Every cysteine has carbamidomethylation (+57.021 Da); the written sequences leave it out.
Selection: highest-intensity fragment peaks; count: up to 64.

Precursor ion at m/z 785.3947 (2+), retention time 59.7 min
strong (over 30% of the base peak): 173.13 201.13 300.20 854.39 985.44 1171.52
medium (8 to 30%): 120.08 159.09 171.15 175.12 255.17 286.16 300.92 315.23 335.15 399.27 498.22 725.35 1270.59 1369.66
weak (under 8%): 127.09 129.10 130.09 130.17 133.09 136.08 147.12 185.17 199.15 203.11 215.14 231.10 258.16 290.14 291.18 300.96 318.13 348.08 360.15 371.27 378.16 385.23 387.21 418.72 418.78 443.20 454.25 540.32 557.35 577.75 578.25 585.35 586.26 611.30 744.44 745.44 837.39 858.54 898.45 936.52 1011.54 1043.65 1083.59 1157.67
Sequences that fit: {"SIVVWMENIYCR": "99%"}
Mods: only the fixed ones | Elemental formula: C70H108N18O19S2 | Calculated monoisotopic mass: 1568.7480 Da | Backbone bonds with an ion: 10 of 11 | Residues whose order the peaks leave open: S1-I2
Peak identities: 136.08 immonium Y; 159.09 immonium W; 171.15 int(VV-CO); 173.13 a2; 175.12 y1; 199.15 int(VV); 201.13 b2; 258.16 int(VW-CO); 286.16 int(VW); 300.20 b3; 318.13 y2-NH3; 335.15 y2; 371.27 a4; 385.23 int(VVW); 399.27 b4; 498.22 y3; 577.75 y8-NH3++; 578.25 y8-NH3++ iso1; 585.35 b5; 586.26 y8++; 611.30 y4; 725.35 y5; 854.39 y6; 985.44 y7; 1171.52 y8; 1270.59 y9; 1369.66 y10

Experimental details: Experimental condition: material: bacterial cells; medium: meat simulation medium; time: exponential growth phase. The proteins underwent trypsin digestion. Acquisition: HCD on Q Exactive HF-X.